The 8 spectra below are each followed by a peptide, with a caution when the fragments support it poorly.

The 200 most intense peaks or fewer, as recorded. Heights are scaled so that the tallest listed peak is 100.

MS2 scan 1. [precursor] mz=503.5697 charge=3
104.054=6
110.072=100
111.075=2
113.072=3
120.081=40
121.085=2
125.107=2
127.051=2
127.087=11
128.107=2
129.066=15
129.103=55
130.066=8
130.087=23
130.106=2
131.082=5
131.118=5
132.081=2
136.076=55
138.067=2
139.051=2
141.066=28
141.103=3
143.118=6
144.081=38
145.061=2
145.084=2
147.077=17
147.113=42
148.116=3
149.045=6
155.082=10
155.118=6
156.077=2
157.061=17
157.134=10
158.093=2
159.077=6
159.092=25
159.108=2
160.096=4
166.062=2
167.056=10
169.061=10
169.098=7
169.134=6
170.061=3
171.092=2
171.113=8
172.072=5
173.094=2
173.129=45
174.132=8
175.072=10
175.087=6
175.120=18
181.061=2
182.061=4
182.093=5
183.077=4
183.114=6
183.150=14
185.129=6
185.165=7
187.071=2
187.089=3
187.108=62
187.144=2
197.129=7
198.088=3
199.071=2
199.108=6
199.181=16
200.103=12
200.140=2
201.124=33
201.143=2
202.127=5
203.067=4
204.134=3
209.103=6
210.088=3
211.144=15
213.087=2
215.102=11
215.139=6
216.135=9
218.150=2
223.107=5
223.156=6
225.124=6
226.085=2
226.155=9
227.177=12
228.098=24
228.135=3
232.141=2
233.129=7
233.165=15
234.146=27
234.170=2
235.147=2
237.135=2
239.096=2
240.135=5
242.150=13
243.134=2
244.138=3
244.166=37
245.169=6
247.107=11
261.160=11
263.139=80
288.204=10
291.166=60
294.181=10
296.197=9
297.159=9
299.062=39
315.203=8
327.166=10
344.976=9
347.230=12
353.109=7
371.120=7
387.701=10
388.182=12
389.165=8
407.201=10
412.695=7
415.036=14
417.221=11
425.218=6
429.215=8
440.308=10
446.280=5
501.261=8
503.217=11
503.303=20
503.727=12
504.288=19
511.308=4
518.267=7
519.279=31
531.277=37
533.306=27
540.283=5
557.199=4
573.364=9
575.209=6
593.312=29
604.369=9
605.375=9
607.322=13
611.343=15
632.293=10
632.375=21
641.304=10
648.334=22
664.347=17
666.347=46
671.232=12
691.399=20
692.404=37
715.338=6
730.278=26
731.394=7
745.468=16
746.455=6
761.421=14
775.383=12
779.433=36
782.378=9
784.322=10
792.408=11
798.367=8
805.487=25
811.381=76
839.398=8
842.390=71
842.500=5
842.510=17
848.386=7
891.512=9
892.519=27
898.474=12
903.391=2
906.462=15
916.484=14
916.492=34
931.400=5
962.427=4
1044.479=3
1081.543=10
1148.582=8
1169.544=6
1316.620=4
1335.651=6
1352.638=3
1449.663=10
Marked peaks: y1 = 147.11 | y2 = 234.15 | y3 = 291.17 | y4 = 388.18 | y5 = 501.26 | y6 = 648.33 | y7 = 761.42 | y8 = 898.47 | y9(2+) = 531.28 | y10 = 1148.58 | y11(2+) = 632.29 | b2 = 175.07 | y1-H2O = 129.10 | y1-NH3 = 130.09 | y2-H2O = 216.14 | y12-H2O = 1316.62 | b2-H2O = 157.06 | b3-H2O = 228.10 | b7-H2O = 730.28 | a2 = 147.08 | imm H = 110.07 | imm F = 120.08 | imm Y = 136.08 | imm H iso1 = 111.08 | imm F iso1 = 121.09 | y1-H2O iso1 = 130.11 | y1 iso1 = 148.12 | y2 iso1 = 235.15
Call: SSADSYHLFIN[Ammonia-loss]GSK (75%); none of these (25%)

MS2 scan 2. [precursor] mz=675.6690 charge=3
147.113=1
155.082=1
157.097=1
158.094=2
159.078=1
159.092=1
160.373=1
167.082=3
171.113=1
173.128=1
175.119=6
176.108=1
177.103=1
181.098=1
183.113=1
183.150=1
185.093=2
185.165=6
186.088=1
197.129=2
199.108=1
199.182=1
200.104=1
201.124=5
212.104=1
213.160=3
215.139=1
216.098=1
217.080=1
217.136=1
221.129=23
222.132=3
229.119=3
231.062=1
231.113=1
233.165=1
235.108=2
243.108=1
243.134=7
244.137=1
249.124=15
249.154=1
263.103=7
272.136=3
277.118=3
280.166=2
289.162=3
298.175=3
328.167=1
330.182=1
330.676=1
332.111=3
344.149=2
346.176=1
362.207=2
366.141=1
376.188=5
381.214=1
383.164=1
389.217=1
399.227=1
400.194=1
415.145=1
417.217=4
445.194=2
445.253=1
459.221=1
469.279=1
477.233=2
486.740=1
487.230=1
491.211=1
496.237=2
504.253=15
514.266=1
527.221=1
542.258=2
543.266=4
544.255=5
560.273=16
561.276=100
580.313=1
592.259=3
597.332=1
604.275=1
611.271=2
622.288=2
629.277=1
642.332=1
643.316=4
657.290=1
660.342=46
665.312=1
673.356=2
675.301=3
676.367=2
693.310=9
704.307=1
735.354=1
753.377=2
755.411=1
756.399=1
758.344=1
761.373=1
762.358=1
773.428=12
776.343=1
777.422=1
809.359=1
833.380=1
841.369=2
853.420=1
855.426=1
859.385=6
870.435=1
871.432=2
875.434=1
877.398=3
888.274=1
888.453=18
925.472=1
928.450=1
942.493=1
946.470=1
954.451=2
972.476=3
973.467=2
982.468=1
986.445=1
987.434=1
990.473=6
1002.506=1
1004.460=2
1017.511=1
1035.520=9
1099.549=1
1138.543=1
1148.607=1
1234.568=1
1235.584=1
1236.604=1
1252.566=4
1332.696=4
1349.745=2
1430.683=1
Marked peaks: y1 = 175.12 | y2 = 289.16 | y3 = 417.22 | y4 = 504.25 | y5 = 561.28 | y6 = 660.34 | y6(2+) = 330.68 | y7 = 773.43 | y8 = 888.45 | y9 = 1035.52 | y10 = 1148.61 | y12 = 1332.70 | b2 = 249.12 | b3 = 362.21 | b4 = 477.23 | b5 = 592.26 | b6 = 693.31 | b8 = 877.40 | b9 = 990.47 | b11 = 1252.57 | y1-NH3 = 158.09 | y2-NH3 = 272.14 | y3-NH3 = 400.19 | y4-NH3 = 487.23 | y5-H2O = 543.27 | y5-NH3 = 544.26 | y6-H2O = 642.33 | y6-NH3 = 643.32 | y7-H2O = 755.41 | y7-NH3 = 756.40 | y8-H2O = 870.44 | y8-NH3 = 871.43 | y9-H2O = 1017.51 | b2-H2O = 231.11 | b4-H2O = 459.22 | b8-H2O = 859.39 | b9-H2O = 972.48 | b11-H2O = 1234.57 | a2 = 221.13 | a6 = 665.31 | internal-VG = 157.10 | internal-PS-H2O = 167.08 | internal-TP-CO = 171.11 | internal-SL-CO = 173.13 | internal-TP-H2O = 181.10 | internal-SL-H2O = 183.11 | internal-PS = 185.09 | internal-LV-CO = 185.17 | internal-TP = 199.11 | internal-SL = 201.12 | internal-LV = 213.16 | internal-SQ = 216.10 | internal-DT = 217.08 | internal-ID = 229.12 | internal-DD = 231.06 | internal-FD-CO = 235.11 | internal-QN = 243.11 | internal-FD = 263.10 | internal-PSL-H2O = 280.17 | internal-PSL = 298.18 | internal-DDT = 332.11 | internal-FID = 376.19 | internal-TPSL = 399.23 | internal-IDDT = 445.19 | internal-FIDD = 491.21 | internal-PSLFD = 560.27 | internal-PSLFDL = 673.36 | a2 iso1 = 222.13
Call: TFIDDTPSLFDLVGSQNR (99%)
Molecular formula: C89H137N23O31
Peptide ends: one end was not made by the enzyme
Residues whose order the peaks leave open: T1-F2, P7-S8

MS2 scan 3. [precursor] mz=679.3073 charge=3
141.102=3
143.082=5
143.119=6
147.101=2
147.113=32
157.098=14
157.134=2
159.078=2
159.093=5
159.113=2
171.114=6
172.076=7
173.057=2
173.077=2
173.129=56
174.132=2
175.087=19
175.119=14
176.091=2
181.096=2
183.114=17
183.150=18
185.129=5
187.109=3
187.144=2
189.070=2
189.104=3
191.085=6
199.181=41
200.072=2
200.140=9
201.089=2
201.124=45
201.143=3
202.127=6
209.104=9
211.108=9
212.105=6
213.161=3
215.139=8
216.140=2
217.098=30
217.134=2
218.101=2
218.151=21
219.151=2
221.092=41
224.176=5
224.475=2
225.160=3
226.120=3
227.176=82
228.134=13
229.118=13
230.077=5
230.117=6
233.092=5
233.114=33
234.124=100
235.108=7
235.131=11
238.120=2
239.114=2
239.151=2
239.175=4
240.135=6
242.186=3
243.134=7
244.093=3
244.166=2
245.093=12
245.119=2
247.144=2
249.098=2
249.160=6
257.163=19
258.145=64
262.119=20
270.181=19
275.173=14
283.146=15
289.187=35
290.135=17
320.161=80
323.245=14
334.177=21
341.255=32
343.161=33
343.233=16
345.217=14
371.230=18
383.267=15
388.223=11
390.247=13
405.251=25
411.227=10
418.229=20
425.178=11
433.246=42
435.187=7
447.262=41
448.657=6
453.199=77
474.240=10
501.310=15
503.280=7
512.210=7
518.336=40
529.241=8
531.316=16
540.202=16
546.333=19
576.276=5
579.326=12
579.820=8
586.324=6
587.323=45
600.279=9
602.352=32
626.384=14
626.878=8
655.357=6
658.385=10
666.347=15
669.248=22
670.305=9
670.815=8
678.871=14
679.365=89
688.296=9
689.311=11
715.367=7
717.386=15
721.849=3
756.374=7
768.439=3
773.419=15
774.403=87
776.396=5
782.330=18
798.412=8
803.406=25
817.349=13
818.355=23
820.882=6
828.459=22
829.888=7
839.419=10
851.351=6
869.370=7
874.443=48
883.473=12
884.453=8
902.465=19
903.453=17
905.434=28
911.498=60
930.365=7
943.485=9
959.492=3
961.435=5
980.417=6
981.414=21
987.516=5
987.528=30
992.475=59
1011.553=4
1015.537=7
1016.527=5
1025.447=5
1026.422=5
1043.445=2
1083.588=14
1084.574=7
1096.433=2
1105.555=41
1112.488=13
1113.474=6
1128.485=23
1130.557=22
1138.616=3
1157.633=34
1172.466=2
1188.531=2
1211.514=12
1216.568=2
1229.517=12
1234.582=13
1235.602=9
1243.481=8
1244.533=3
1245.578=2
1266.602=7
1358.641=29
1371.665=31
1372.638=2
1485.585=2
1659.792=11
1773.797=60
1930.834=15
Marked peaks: y1 = 147.11 | y2 = 218.15 | y3 = 289.19 | y4 = 418.23 | y5 = 531.32 | y6 = 602.35 | y7 = 717.39 | y8 = 774.40 | y9 = 905.43 | y10 = 992.48 | y11 = 1105.56 | y13 = 1371.67 | y14(2+) = 721.85 | y16(2+) = 829.89 | y17 = 1773.80 | b2 = 262.12 | b8 = 930.37 | b9 = 1043.45 | y2-H2O = 200.14 | y2-NH3 = 201.12 | y16-H2O(2+) = 820.88 | b2-NH3 = 245.09 | b9-NH3 = 1026.42 | a2 = 234.12 | internal-GDA = 244.09 | internal-ESAH = 425.18 | y2-H2O iso1 = 201.14 | y2-NH3 iso1 = 202.13 | y2 iso1 = 219.15
Call: NFDESAHELSMGDALEAAK isolated at M+1 (99%)
Molecular formula: C85H131N23O33S
Residues whose order the peaks leave open: N1-F2, E4-S5, H7-E8

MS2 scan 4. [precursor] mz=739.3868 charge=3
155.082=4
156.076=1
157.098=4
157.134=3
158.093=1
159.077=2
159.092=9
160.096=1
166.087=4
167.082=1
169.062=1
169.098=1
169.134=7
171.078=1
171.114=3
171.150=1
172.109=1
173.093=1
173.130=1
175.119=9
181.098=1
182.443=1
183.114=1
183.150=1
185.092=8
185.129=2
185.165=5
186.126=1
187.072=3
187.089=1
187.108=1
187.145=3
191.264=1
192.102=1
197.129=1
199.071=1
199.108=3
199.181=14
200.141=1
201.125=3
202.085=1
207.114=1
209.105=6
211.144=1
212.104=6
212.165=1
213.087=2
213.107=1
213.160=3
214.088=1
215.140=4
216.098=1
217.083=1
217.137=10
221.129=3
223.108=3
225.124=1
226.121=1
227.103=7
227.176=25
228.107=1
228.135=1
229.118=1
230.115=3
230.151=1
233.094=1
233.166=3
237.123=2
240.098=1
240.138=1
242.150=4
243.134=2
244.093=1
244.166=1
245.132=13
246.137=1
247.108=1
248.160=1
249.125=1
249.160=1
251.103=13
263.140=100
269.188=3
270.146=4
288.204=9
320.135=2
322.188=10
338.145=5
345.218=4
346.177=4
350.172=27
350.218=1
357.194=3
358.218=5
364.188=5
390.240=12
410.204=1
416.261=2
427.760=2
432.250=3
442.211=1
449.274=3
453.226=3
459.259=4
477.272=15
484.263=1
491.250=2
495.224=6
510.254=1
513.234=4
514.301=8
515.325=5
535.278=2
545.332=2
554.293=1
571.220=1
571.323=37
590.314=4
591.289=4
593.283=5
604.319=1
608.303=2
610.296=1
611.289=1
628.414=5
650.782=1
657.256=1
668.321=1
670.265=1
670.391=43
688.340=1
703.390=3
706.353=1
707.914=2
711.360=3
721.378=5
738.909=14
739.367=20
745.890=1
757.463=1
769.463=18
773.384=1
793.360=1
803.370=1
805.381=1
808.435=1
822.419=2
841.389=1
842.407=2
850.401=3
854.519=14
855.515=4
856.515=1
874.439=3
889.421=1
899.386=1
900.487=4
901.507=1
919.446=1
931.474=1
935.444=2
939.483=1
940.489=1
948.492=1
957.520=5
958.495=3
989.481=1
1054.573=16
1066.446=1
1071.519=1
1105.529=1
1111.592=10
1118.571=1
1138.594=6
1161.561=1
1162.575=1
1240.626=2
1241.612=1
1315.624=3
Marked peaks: y1 = 175.12 | y2 = 288.20 | y4 = 514.30 | y5 = 571.32 | y6 = 670.39 | y7 = 769.46 | y8 = 900.49 | y9 = 957.52 | y10 = 1054.57 | y11 = 1111.59 | y12 = 1240.63 | b2 = 245.13 | b3 = 358.22 | b7 = 706.35 | b9 = 874.44 | b12 = 1161.56 | b14 = 1315.62 | y1-NH3 = 158.09 | y5-NH3 = 554.29 | y9-NH3 = 940.49 | b7-H2O = 688.34 | a2 = 217.14 | internal-GGP = 212.10 | internal-GPA = 226.12 | internal-PAT = 270.15 | internal-PGMVV = 484.26 | internal-GGP iso1 = 213.11 | b2 iso1 = 246.14
Call: IMLFSGGPATEGPGMVVGPELR isolated at M+1 (99%)
Molecular formula: C98H159N25O29S2
Residues whose order the peaks leave open: I1-M2, F4-G7, P8-A9, P19-E20

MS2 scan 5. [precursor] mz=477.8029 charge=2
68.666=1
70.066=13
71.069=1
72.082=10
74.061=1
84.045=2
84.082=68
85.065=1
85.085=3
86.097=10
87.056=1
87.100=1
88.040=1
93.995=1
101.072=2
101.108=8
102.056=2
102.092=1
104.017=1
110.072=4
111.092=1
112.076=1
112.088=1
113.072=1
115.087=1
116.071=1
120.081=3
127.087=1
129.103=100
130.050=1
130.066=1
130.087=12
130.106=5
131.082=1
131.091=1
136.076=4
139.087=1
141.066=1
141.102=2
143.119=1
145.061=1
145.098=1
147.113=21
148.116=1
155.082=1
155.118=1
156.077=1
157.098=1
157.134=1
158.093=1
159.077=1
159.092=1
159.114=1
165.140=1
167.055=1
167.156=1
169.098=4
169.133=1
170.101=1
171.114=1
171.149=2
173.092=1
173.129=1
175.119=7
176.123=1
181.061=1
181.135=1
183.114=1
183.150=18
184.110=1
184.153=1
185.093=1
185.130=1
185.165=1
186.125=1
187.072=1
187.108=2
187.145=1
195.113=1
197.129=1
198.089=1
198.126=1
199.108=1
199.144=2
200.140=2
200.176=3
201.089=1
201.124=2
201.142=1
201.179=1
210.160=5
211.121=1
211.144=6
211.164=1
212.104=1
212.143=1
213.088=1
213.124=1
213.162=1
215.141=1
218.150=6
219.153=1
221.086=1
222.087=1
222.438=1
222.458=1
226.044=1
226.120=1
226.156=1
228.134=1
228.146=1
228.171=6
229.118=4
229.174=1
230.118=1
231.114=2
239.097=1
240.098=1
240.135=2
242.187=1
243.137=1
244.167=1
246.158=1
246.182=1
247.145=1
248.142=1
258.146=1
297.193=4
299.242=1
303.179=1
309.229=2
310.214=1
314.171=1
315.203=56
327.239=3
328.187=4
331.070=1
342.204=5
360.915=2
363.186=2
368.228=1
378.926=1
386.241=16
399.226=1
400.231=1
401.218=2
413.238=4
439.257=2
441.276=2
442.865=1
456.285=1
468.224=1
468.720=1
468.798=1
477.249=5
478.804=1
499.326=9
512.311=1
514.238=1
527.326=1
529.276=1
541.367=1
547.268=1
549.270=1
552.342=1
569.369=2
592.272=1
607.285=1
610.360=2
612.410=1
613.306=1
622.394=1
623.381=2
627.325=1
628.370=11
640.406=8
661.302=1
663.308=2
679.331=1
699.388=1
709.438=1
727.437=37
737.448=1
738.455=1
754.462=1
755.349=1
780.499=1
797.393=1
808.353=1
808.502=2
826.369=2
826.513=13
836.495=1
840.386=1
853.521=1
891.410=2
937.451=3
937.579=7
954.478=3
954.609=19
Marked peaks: y1 = 147.11 | y2 = 218.15 | y3 = 315.20 | y4 = 386.24 | y5 = 499.33 | y6 = 628.37 | y7 = 727.44 | y8 = 826.51 | b2 = 228.17 | b3 = 327.24 | b4 = 456.29 | b5 = 569.37 | b6 = 640.41 | b8 = 808.50 | y1-H2O = 129.10 | y1-NH3 = 130.09 | y2-H2O = 200.14 | y2-NH3 = 201.12 | y3-H2O = 297.19 | y4-H2O = 368.23 | y6-H2O = 610.36 | b2-H2O = 210.16 | b2-NH3 = 211.14 | b3-H2O = 309.23 | b3-NH3 = 310.21 | b4-NH3 = 439.26 | b5-NH3 = 552.34 | b6-H2O = 622.39 | b6-NH3 = 623.38 | a1 = 101.11 | a2 = 200.18 | a3 = 299.24 | a6 = 612.41 | a8 = 780.50 | precursor-H2O(2+) = 468.80 | internal-AP-CO = 141.10 | internal-IA-CO = 157.13 | internal-AP = 169.10 | internal-VV-CO = 171.15 | internal-IA = 185.13 | internal-VV = 199.14 | internal-EI-CO = 215.14 | internal-VE = 229.12 | internal-APA = 240.14 | internal-EI = 243.14 | internal-EIA = 314.17 | internal-VVE = 328.19 | internal-VEI = 342.20 | internal-VEIA = 413.24 | imm P = 70.07 | imm V = 72.08 | imm E-H2O = 84.05 | imm K-NH3 = 84.08 | imm L/I = 86.10 | imm E = 102.06 | imm P iso1 = 71.07 | imm K-NH3 iso1 = 85.09 | imm L/I iso1 = 87.10 | y1-NH3 iso1 = 131.09 | y1 iso1 = 148.12 | internal-AP iso1 = 170.10 | b2-H2O iso1 = 211.16 | y2 iso1 = 219.15 | b2 iso1 = 229.17
Call: KVVEIAPAK (99%)
Molecular formula: C44H79N11O12
Peptide ends: one end was not made by the enzyme
Residues whose order the peaks leave open: none

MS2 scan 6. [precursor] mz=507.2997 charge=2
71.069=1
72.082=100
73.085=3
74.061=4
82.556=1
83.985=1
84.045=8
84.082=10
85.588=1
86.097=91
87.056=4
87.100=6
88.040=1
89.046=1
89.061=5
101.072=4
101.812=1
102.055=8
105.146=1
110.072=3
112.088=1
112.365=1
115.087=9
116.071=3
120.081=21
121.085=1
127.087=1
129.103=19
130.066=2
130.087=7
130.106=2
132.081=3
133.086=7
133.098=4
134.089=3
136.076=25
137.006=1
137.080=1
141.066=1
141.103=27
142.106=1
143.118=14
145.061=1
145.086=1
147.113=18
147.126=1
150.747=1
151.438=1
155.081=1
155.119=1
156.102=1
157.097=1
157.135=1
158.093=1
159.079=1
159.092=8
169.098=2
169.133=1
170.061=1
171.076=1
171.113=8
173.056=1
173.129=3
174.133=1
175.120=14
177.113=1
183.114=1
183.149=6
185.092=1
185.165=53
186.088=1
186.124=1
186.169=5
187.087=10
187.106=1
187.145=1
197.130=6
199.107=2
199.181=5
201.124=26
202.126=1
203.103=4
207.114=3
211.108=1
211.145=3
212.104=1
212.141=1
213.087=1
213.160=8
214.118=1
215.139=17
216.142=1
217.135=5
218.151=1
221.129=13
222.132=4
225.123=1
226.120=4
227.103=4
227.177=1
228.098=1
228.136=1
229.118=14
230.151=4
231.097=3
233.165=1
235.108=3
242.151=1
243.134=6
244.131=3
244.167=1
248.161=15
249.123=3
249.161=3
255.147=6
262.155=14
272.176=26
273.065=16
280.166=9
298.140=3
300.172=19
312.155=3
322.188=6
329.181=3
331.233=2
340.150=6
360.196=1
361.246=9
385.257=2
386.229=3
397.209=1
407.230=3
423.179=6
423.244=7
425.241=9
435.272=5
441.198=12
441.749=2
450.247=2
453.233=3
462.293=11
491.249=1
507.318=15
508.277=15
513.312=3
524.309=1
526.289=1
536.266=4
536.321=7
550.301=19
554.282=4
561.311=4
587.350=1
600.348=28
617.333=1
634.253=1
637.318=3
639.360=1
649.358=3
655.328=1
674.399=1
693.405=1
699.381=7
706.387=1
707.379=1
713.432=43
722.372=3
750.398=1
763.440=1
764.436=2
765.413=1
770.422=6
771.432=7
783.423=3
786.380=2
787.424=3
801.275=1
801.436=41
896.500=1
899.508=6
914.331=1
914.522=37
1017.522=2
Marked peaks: y1 = 175.12 | y2 = 272.18 | y3 = 385.26 | y4 = 513.31 | y5 = 600.35 | y6 = 713.43 | y7 = 899.51 | b2 = 300.17 | y1-NH3 = 158.09 | y2-NH3 = 255.15 | y7-NH3(2+) = 441.75 | internal-ISQ = 329.18 | imm Q-NH3 = 84.05 | imm L/I = 86.10 | imm Q = 101.07 | imm R-NH3 = 112.09 | imm W = 159.09 | imm L/I iso1 = 87.10
Call: LWISQIPR isolated at M+1 (99%)
Molecular formula: C48H77N13O11
Residues whose order the peaks leave open: none

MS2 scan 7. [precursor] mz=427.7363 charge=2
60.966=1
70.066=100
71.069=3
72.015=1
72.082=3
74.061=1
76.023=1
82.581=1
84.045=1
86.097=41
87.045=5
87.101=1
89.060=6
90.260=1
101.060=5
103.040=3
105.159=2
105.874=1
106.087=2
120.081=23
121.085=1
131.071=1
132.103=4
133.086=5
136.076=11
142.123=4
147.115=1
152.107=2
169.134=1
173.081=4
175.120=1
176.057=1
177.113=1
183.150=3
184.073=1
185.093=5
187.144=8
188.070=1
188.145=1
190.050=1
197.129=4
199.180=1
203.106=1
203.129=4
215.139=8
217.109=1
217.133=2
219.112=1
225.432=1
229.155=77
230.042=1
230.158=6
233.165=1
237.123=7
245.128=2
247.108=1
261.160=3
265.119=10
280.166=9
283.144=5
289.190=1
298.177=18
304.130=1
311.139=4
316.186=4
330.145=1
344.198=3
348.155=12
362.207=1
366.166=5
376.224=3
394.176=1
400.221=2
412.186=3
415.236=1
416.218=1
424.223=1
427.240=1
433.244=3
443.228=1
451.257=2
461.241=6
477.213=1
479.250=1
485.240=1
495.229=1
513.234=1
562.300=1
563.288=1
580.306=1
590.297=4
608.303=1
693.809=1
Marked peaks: y1 = 132.10 | y2 = 229.16 | y3 = 376.22 | b2 = 215.14 | b3 = 316.19 | b4 = 479.25 | b2-H2O = 197.13 | b3-H2O = 298.18 | b4-H2O = 461.24 | b5-H2O = 608.30 | a2 = 187.14 | a4 = 451.26 | internal-FP-CO = 217.13 | internal-TY-CO = 237.12 | internal-FP = 245.13 | internal-TY-H2O = 247.11 | internal-TY = 265.12 | internal-YF-CO = 283.14 | internal-YF = 311.14 | internal-TTY-H2O = 348.16 | internal-TTY = 366.17 | internal-TYF-H2O = 394.18 | internal-TYF = 412.19 | internal-TTYF = 513.23 | imm P = 70.07 | imm T = 74.06 | imm L/I = 86.10 | imm F = 120.08 | imm Y = 136.08 | imm P iso1 = 71.07 | imm L/I iso1 = 87.10 | imm F iso1 = 121.09 | a2 iso1 = 188.15 | y2 iso1 = 230.16
Call: LTTYFPL (90%)
Molecular formula: C43H63N7O11
Peptide ends: one end was not made by the enzyme
Residues whose order the peaks leave open: L1-T2

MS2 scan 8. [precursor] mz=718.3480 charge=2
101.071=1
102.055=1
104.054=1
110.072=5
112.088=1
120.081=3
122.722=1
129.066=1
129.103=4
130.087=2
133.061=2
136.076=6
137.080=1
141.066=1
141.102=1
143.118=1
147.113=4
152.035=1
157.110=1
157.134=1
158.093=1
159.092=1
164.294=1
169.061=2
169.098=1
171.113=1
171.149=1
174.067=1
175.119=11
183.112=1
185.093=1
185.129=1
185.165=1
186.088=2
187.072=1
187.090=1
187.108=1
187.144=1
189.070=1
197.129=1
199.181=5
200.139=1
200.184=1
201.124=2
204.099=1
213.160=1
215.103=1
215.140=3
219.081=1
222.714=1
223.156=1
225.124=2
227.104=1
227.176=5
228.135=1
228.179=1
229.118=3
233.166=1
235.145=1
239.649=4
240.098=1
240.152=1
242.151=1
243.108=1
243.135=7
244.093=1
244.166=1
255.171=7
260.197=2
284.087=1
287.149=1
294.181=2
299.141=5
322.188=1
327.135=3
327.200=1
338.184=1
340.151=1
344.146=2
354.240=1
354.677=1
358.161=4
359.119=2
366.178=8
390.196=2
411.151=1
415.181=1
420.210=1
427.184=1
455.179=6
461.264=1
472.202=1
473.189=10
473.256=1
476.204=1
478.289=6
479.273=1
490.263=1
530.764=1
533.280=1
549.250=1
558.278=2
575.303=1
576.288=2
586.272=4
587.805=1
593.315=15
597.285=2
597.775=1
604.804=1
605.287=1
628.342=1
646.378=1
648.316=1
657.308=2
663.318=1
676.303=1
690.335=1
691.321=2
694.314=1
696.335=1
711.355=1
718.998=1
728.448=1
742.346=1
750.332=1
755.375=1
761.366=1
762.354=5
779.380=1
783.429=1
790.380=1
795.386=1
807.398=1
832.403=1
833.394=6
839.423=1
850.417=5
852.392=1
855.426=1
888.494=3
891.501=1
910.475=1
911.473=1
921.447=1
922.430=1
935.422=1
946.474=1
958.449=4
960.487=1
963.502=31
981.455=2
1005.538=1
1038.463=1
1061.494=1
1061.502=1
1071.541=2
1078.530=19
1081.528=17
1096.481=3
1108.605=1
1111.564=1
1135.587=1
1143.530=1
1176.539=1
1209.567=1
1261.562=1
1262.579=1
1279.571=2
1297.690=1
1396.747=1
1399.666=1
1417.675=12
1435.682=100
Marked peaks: y1 = 175.12 | y3 = 478.29 | y4 = 593.32 | y6 = 779.38 | y6(2+) = 390.20 | y7 = 850.42 | y8 = 963.50 | y9 = 1078.53 | y10(2+) = 597.29 | b2 = 243.14 | b3 = 358.16 | b4 = 473.19 | b5 = 586.27 | b6 = 657.31 | b11 = 1261.56 | y1-H2O = 157.11 | y1-NH3 = 158.09 | y3-NH3 = 461.26 | y4-H2O = 575.30 | y4-NH3 = 576.29 | y5-H2O = 690.34 | y5-NH3 = 691.32 | y6-H2O = 761.37 | y6-NH3 = 762.35 | y7-H2O = 832.40 | y7-NH3 = 833.39 | y8-NH3 = 946.47 | y9-NH3 = 1061.50 | y9-H2O(2+) = 530.76 | y10-NH3 = 1176.54 | b2-H2O = 225.12 | b3-H2O = 340.15 | b4-H2O = 455.18 | a1 = 102.06 | a2 = 215.14 | a5 = 558.28 | precursor = 1435.68 | internal-LDD = 344.15 | internal-DDLA = 415.18 | imm R-NH3 = 112.09 | imm F = 120.08
Call: [Formyl]-TLDDLAADDFRR (80%); T[Formyl]LDDLAADDFRR (5%)

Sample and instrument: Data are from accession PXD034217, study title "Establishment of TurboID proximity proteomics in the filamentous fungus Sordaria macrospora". Organism of origin: Sordaria macrospora. The study establishes TurboID-based proximity labeling (BioID) in the filamentous fungus Sordaria macrospora, using the STRIPAK complex interactor SCI1 as bait. Four biological replicates of a deletion strain complemented with SCI1-TurboID and four of a control strain expressing free TurboID were biotin-boosted, and biotinylated proteins were affinity-enriched and quantified label-free. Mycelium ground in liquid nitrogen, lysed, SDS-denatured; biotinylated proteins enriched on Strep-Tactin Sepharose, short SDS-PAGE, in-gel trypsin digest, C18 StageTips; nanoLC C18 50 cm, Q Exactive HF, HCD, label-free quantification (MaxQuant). enzyme=trypsin. Mass spectrometer used: Q Exactive HF. Multiply charged fragments may be listed at their singly charged m/z, since the data were charge-deconvoluted.